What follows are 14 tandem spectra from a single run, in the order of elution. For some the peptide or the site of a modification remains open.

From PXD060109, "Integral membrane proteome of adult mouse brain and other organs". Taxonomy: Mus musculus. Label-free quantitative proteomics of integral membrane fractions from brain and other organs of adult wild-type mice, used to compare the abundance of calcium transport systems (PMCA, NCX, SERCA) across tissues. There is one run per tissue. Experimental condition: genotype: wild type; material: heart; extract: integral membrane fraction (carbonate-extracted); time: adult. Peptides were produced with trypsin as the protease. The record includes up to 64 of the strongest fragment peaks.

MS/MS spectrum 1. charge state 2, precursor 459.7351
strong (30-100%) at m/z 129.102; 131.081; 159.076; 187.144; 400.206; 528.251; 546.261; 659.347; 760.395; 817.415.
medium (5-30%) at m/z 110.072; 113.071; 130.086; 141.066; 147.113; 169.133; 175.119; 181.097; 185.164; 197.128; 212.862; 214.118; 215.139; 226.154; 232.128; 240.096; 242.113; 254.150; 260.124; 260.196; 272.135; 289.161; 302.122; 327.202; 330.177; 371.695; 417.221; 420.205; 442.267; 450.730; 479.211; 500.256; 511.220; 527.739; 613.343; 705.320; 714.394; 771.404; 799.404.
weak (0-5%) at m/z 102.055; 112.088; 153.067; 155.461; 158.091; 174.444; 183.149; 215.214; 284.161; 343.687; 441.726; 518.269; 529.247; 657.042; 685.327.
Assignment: TGTLT(fo)QNR - fairly high
Peaks accounted for:
112.088	immonium R-17
131.081	a_2
141.066	b_2-18
158.091	y_1-17
159.076	b_2
175.119	y_1
187.144	internal TL-28
197.128	internal TL-18
215.139	internal TL
232.128	a_3
242.113	b_3-18
260.124	b_3
272.135	y_2-17
289.161	y_2
330.177	y_5^2
371.695	y_6-18^2
400.206	y_7-18^2
417.221	y_3
450.730	precursor-18^2
528.251	y_4-18
546.261	y_4
659.347	y_5
760.395	y_6
799.404	y_7-18
817.415	y_7

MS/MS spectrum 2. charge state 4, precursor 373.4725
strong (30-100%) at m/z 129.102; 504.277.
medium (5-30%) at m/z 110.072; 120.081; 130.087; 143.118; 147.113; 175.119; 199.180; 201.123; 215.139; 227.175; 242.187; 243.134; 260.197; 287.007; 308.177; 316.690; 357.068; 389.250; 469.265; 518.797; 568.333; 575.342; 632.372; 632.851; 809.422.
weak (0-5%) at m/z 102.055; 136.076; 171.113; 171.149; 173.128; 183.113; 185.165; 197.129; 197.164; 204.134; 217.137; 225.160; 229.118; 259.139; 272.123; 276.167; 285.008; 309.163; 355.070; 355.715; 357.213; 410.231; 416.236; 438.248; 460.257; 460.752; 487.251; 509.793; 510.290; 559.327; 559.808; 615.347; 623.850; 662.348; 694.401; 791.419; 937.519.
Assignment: ILEVVKDK(cam)AGPHK - low; alternatively ILEVVKDKAGPH(cam)K - very low
Peaks accounted for (top candidate):
102.055	immonium E
110.072	immonium H
129.102	y_1-18
130.087	y_1-17
147.113	y_1
199.180	a_2
227.175	b_2
438.248	y_4
460.257	y_8-18^2
460.752	y_8-17^2
469.265	y_8^2
509.793	y_9-18^2
510.290	y_9-17^2
518.797	y_9^2
559.327	y_10-18^2
568.333	y_10^2
623.850	y_11-18^2
632.851	y_11^2
694.401	y_6
791.419	y_7-18
809.422	y_7
937.519	y_8

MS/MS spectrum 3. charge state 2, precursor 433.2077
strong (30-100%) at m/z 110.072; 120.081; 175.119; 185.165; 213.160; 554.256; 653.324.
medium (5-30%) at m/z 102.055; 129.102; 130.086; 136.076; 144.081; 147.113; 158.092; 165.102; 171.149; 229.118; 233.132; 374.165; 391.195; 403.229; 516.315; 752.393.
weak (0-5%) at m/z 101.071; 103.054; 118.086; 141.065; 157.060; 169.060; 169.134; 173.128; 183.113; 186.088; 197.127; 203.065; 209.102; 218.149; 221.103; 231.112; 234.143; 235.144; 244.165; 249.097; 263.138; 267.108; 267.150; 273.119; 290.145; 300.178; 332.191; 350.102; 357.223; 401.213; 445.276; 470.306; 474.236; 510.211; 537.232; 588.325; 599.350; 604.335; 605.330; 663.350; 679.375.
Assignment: SDM(ox)LLS(fo)R - low
Peaks accounted for:
158.092	y_1-17
175.119	y_1
203.065	b_2
273.119	y_2-17
290.145	y_2
350.102	b_3
403.229	y_3
516.315	y_4
599.350	y_5-64
663.350	y_5

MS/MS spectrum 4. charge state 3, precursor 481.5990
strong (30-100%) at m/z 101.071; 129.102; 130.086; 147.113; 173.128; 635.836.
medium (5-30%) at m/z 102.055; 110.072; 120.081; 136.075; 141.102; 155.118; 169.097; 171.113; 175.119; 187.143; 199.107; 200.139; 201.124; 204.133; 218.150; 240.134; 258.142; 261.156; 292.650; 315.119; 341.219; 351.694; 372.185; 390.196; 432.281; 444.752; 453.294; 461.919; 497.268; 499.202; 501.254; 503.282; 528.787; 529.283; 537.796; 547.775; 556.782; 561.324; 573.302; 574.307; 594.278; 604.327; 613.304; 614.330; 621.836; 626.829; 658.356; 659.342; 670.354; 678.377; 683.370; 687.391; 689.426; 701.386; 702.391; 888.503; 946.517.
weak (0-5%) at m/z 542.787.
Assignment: SIS(-h2o)VQQEKETIAK - medium
Peaks accounted for:
101.071	immonium Q
102.055	immonium E
129.102	y_1-18
130.086	y_1-17
147.113	y_1
173.128	a_2
200.139	y_2-18
201.124	b_2
218.150	y_2
432.281	y_4
497.268	b_5
528.787	y_9-18^2
529.283	y_9-17^2
537.796	y_9^2
547.775	b_10-18^2
556.782	b_10^2
561.324	y_5
621.836	y_11^2
678.377	y_12^2
689.426	y_6
946.517	y_8

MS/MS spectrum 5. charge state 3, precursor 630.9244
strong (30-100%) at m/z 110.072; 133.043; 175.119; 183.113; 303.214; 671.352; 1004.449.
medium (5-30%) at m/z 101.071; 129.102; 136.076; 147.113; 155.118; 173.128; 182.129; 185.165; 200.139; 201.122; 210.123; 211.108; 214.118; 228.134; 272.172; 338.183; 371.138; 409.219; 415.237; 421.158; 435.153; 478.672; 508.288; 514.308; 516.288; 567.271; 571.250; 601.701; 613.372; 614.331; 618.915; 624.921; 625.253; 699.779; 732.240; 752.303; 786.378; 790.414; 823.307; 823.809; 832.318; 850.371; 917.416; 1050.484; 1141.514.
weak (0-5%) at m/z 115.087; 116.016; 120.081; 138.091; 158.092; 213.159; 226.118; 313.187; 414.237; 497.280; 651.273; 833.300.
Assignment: QVC(cam)S(fo)SC(cam)HSMDYVAYR - low; alternatively QVC(cam)SS(fo)C(cam)HSMDYVAYR - low
Peaks accounted for (top candidate):
101.071	a_1
110.072	immonium H
133.043	immonium C(cam)
136.076	immonium Y
158.092	y_1-17
175.119	y_1
200.139	a_2
210.123	b_2-18
211.108	b_2-17
228.134	b_2
338.183	y_2
371.138	b_3-17
409.219	y_3
435.153	b_7-18^2
478.672	b_8-18^2
508.288	y_4
601.701	b_10-18^2
624.921	precursor-18^3
625.253	precursor-17^3
651.273	y_10^2
671.352	y_5
732.240	b_6-18
752.303	y_12^2
786.378	y_6
823.307	y_13-18^2
823.809	y_13-17^2
832.318	y_13^2
917.416	y_7
1004.449	y_8
1141.514	y_9

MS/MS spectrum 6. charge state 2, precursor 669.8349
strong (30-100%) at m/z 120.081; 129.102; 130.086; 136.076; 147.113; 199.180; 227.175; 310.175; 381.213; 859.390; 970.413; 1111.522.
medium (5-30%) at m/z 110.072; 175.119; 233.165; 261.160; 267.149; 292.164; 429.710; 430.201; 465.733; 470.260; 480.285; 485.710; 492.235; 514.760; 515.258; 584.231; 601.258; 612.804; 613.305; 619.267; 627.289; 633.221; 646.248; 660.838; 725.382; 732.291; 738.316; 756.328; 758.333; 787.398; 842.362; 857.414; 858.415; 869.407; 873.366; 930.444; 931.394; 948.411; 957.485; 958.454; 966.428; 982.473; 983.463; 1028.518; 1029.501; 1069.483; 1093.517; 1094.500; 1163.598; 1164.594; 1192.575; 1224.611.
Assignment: IIENLHDVAYK + an aluminium ion in place of three protons (+23.958 Da) (site open) - fairly high
Peaks accounted for:
110.072	immonium H
129.102	y_1-18
130.086	y_1-17
136.076	immonium Y
147.113	y_1
199.180	a_2
227.175	b_2
292.164	y_2-18
310.175	y_2
381.213	y_3
430.201	b_7^2
470.260	b_4
480.285	y_4
492.235	y_8^2
515.258	b_9^2
601.258	y_5-18
613.305	y_10^2
619.267	y_5
660.838	precursor-18^2
738.316	y_6-18
756.328	y_6
842.362	b_7-17
859.390	b_7
869.407	y_7
958.454	b_8
966.428	y_8-17
983.463	y_8
1029.501	b_9
1094.500	y_9-18
1192.575	b_10

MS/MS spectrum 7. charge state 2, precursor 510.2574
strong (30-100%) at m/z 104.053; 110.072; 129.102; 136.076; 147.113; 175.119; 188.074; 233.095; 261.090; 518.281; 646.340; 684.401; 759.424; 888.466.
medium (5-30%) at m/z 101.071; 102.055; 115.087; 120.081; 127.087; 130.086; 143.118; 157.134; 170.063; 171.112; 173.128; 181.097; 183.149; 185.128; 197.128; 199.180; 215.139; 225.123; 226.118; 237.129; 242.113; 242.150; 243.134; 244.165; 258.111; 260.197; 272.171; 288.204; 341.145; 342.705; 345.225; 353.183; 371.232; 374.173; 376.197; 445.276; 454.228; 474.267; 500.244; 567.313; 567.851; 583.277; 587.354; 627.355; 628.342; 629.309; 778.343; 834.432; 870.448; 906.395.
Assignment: MELQET(fo)IK - fairly high
Peaks accounted for:
101.071	immonium Q
102.055	immonium E
104.053	immonium M
129.102	y_1-18
130.086	y_1-17
147.113	y_1
215.139	internal EL-28
225.123	internal EL-18
233.095	a_2
242.150	internal LQ
243.134	internal EL
260.197	y_2
261.090	b_2
371.232	y_3-18
374.173	b_3
518.281	y_4
629.309	y_5-17
646.340	y_5
759.424	y_6
870.448	y_7-18
888.466	y_7

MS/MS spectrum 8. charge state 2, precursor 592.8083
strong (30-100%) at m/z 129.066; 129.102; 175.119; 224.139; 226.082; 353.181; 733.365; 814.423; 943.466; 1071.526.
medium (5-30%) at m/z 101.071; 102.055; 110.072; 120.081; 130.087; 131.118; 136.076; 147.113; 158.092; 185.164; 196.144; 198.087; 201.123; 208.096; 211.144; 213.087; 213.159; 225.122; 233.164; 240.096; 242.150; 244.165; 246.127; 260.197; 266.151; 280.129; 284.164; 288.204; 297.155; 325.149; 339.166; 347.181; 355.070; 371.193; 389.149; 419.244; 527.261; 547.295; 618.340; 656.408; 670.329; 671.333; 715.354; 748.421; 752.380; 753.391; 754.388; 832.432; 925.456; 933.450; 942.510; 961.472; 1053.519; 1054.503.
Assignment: IQEVD(-h2o)AQMLR - medium; alternatively IQE(-h2o)VDAQMLR - very low
Peaks accounted for (top candidate):
101.071	immonium Q
102.055	immonium E
158.092	y_1-17
175.119	y_1
224.139	b_2-18
225.122	b_2-17
242.150	b_2
288.204	y_2
353.181	b_3-18
371.193	b_3
419.244	y_3
527.261	y_9-18^2
618.340	y_5
715.354	y_6
814.423	y_7
925.456	y_8-18
943.466	y_8
1053.519	y_9-18
1054.503	y_9-17
1071.526	y_9

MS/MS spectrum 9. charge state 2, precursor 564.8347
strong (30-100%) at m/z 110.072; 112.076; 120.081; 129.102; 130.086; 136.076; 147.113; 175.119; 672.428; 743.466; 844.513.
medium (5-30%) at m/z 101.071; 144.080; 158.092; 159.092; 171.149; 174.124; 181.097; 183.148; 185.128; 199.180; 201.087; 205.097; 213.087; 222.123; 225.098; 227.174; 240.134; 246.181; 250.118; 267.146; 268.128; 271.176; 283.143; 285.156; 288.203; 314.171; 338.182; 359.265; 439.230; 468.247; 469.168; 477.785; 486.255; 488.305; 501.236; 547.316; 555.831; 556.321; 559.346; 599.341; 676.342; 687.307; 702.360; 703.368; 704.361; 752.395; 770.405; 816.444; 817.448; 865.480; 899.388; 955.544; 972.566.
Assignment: (fo)-KQTALAELVK - fairly high
Peaks accounted for:
101.071	immonium Q
129.102	a_1
130.086	y_1-17
147.113	y_1
185.128	internal AL
201.087	internal AE
246.181	y_2
267.146	b_2-18
268.128	b_2-17
285.156	b_2
314.171	internal LAE
359.265	y_3
439.230	b_4-18
477.785	y_9-18^2
488.305	y_4
555.831	precursor-18^2
556.321	precursor-17^2
559.346	y_5
672.428	y_6
743.466	y_7
752.395	b_7-18
770.405	b_7
844.513	y_8
865.480	b_8-18
955.544	y_9-17
972.566	y_9

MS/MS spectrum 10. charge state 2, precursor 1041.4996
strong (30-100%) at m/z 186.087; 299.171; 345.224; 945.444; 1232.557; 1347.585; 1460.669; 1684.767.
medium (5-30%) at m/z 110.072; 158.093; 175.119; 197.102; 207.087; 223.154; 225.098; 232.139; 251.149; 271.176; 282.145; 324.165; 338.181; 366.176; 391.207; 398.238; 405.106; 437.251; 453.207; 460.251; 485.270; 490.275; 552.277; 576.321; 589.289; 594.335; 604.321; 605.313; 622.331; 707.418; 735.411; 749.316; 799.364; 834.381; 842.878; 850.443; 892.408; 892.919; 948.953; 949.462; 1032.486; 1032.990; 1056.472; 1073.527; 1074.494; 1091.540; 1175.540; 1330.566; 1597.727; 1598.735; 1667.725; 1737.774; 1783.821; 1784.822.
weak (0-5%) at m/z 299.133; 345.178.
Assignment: NALVSHLDGTT(fo)PVC(cam)EDIGR - fairly high; alternatively NALVSHLDGT(fo)TPVC(cam)EDIGR - very low
Peaks accounted for (top candidate):
110.072	immonium H
158.093	a_2
175.119	y_1
186.087	b_2
197.102	internal SH-28
207.087	internal SH-18
223.154	internal HL-28
225.098	internal SH
232.139	y_2
251.149	internal HL
271.176	a_3
282.145	b_3-17
299.171	b_3
324.165	internal VSH
338.181	internal SHL
345.224	y_3
366.176	internal HLD
398.238	b_4
405.106	internal C(cam)ED
437.251	internal LVSH
453.207	internal SHLD
460.251	y_4
485.270	b_5
589.289	y_5
594.335	a_6
604.321	b_6-18
605.313	b_6-17
622.331	b_6
707.418	a_7
735.411	b_7
749.316	y_6
799.364	y_14^2
834.381	y_15-17^2
842.878	y_15^2
850.443	b_8
892.408	y_16^2
945.444	y_8
948.953	y_17^2
1032.486	precursor-18^2
1032.990	precursor-17^2
1056.472	y_9-18
1074.494	y_9
1175.540	y_10
1232.557	y_11
1330.566	y_12-17
1347.585	y_12
1460.669	y_13
1597.727	y_14
1598.735	y_14+i
1667.725	y_15-17
1684.767	y_15
1737.774	b_16
1783.821	y_16

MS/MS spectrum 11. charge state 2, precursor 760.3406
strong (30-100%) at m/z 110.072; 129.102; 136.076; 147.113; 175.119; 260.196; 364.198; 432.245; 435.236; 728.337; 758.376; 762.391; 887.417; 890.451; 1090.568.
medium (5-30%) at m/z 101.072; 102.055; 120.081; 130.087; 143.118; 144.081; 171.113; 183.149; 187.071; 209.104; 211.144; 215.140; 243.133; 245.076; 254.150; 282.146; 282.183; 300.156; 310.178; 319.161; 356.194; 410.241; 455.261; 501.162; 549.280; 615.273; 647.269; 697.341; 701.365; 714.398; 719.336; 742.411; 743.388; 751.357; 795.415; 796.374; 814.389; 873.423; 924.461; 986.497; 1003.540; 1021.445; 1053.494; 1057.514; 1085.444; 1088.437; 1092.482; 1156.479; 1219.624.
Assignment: (fo)-VVHAFDM(ox)EDLGDK - medium
Peaks accounted for:
102.055	immonium E
110.072	immonium H
120.081	immonium F
129.102	y_1-18
130.087	y_1-17
147.113	y_1
319.161	y_3
364.198	b_3
432.245	y_4
435.236	b_4
615.273	y_11-64^2
647.269	y_11^2
728.337	precursor-64^2
1021.445	y_9-64
1085.444	y_9
1088.437	b_9
1092.482	y_10-64
1156.479	y_10

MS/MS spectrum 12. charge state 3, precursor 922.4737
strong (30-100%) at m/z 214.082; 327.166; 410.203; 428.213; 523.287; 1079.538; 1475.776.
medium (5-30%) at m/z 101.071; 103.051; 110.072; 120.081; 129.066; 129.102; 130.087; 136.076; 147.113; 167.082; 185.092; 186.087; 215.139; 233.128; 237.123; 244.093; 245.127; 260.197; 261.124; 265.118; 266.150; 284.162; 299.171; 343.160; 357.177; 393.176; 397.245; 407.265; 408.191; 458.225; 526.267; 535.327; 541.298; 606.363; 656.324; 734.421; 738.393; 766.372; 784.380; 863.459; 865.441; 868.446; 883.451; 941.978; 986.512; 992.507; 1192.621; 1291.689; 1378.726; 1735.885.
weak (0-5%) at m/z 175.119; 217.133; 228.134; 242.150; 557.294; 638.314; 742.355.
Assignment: (fo)-GQLTIDQVFPYPSVLSEEQAQFLK - fairly high
Peaks accounted for:
101.071	immonium Q
120.081	immonium F
129.102	y_1-18
130.087	y_1-17
136.076	immonium Y
147.113	y_1
167.082	internal PS-18
185.092	internal PS
186.087	a_2
214.082	b_2
215.139	internal LT
217.133	internal FP-28
228.134	internal QV
233.128	internal PY-28
242.150	internal QL
244.093	internal DQ
245.127	internal FP
260.197	y_2
261.124	internal PY
266.150	internal PSV-18
284.162	internal PSV
299.171	a_3
327.166	b_3
343.160	internal DQV
357.177	internal IDQ
397.245	internal PSVL
407.265	y_3
408.191	internal FPY
410.203	b_4-18
428.213	b_4
458.225	internal TIDQ
523.287	b_5-18
535.327	y_4
541.298	b_5
606.363	y_5
638.314	b_6-18
656.324	b_6
734.421	y_6
738.393	y_13^2
766.372	b_7-18
784.380	b_7
863.459	y_7
865.441	b_8-18
868.446	y_15^2
883.451	b_8
941.978	y_16^2
992.507	y_8
1079.538	y_9
1192.621	y_10
1291.689	y_11
1378.726	y_12
1475.776	y_13
1735.885	y_15

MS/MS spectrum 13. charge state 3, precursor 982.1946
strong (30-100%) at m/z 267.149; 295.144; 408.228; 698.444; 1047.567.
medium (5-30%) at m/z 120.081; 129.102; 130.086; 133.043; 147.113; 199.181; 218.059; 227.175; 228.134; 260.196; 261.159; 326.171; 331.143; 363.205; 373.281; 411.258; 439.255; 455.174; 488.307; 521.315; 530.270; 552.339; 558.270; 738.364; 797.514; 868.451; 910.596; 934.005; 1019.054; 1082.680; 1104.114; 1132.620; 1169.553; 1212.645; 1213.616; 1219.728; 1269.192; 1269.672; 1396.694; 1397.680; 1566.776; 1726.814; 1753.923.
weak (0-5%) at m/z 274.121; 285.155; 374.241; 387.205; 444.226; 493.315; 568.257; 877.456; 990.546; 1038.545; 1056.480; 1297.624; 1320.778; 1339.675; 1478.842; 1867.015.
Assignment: FFLLC(cam)GLGGIIS(fo)C(cam)GTTHTALVPLDLIK - medium; alternatively FFLLC(cam)GLGGIISC(cam)GT(fo)THTALVPLDLIK - very low
Peaks accounted for (top candidate):
120.081	immonium F
129.102	y_1-18
130.086	y_1-17
133.043	immonium C(cam)
147.113	y_1
199.181	internal LL-28
218.059	internal C(cam)G
227.175	internal LL
228.134	internal GLG
260.196	y_2
261.159	internal FL
267.149	a_2
274.121	internal LC(cam)
285.155	internal GLGG
295.144	b_2
326.171	internal PLD
331.143	internal LC(cam)G
373.281	y_3
374.241	internal FLL
387.205	internal LLC(cam)
408.228	b_3
439.255	internal PLDL
444.226	internal LLC(cam)G
488.307	y_4
493.315	a_4
521.315	b_4
552.339	internal PLDLI
698.444	y_6
738.364	b_6
797.514	y_7
868.451	y_16-18^2
877.456	y_16^2
910.596	y_8
934.005	y_17^2
990.546	y_18^2
1019.054	y_19^2
1047.567	y_20^2
1082.680	y_10
1104.114	y_21^2
1132.620	y_22^2
1212.645	y_23^2
1219.728	y_11
1269.192	y_24^2
1320.778	y_12
1478.842	y_14
1753.923	y_16
1867.015	y_17

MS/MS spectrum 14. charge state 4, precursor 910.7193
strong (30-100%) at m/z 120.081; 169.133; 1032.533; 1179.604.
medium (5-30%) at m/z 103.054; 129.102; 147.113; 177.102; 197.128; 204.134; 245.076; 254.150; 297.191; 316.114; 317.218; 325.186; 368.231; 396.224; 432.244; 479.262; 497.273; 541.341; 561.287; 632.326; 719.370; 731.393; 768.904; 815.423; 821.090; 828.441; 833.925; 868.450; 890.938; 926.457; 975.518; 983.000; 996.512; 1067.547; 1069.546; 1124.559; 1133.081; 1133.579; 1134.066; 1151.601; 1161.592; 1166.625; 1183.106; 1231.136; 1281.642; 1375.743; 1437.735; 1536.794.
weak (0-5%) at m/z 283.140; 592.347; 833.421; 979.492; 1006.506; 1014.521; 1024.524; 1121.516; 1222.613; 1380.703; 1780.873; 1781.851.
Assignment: KLDALT(fo)TGFGFPVGAATLADEVGVDVAQHVAEDLGK - low; alternatively KLDALTT(fo)GFGFPVGAATLADEVGVDVAQHVAEDLGK - low
Peaks accounted for (top candidate):
120.081	immonium F
129.102	y_1-18
147.113	y_1
169.133	internal PV-28
197.128	internal PV
204.134	y_2
245.076	internal DE
254.150	internal PVG
316.114	internal ADE
317.218	y_3
325.186	internal PVGA
396.224	internal PVGAA
432.244	y_4
497.273	internal PVGAAT
561.287	y_5
632.326	y_6
719.370	y_14^2
731.393	y_7
768.904	y_15^2
821.090	y_25^3
828.441	b_8
833.421	y_16^2
833.925	y_16^2+i
868.450	y_8
890.938	y_17^2
926.457	y_18^2
975.518	b_9
979.492	y_9-17
983.000	y_19^2
996.512	y_9
1014.521	b_10-18
1024.524	y_20-18^2
1032.533	b_10
1067.547	y_10
1124.559	y_23-17^2
1133.081	y_23^2
1133.579	y_23^2+i
1151.601	a_11
1161.592	b_11-18
1166.625	y_11
1179.604	b_11
1222.613	y_25-17^2
1231.136	y_25^2
1281.642	y_12
1380.703	y_13
1437.735	y_14
1536.794	y_15
1780.873	y_17